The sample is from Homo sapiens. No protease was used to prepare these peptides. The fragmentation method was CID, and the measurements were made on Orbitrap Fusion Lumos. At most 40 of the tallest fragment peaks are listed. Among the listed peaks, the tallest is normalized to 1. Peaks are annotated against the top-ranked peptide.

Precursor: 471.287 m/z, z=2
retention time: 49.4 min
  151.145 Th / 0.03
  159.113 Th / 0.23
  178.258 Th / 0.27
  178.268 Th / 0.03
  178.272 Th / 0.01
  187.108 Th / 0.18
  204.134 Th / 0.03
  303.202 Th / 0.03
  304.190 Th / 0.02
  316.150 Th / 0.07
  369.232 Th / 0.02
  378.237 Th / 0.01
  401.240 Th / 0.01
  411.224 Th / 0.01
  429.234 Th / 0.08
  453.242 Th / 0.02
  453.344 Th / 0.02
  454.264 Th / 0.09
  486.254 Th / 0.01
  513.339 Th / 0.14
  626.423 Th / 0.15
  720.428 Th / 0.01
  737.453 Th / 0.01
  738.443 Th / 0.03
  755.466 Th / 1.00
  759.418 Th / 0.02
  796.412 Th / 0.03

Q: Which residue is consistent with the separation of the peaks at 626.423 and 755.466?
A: The residue mass of glutamate (E) is 129.043, which matches the gap of 129.043.

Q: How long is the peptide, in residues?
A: Residues: 9.

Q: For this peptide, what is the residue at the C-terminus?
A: Residue: lysine (K).

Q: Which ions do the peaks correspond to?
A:
- y2 +GK, 204.13
- y3 +V, 303.20
- y5 +PI, 513.34
- y6 +L, 626.42
- y7 +E, 755.47
- y7 2+, 378.24
- b2 +SV, 187.11
- b3 +E, 316.15
- b4 +L, 429.23
- b7 +PIV, 738.44
- y7-H2O, 737.45
- y7-H2O 2+, 369.23
- b4-H2O, 411.22
- b7-H2O, 720.43
- a2, 159.11
- a4, 401.24

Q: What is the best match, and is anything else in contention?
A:
* SVELPIVGK: confident, 99%

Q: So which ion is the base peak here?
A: The peak at m/z 755.466 comes from y7, that is, the last 7 residues (ELPIVGK), charge 1+.

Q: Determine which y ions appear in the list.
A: y2, y3, y5, y6 and y7.

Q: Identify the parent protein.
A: Plasmanylethanolamine desaturase 1 (PEDS1, A5PLL7), residues 103 to 111.

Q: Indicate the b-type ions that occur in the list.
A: b2, b3, b4 and b7.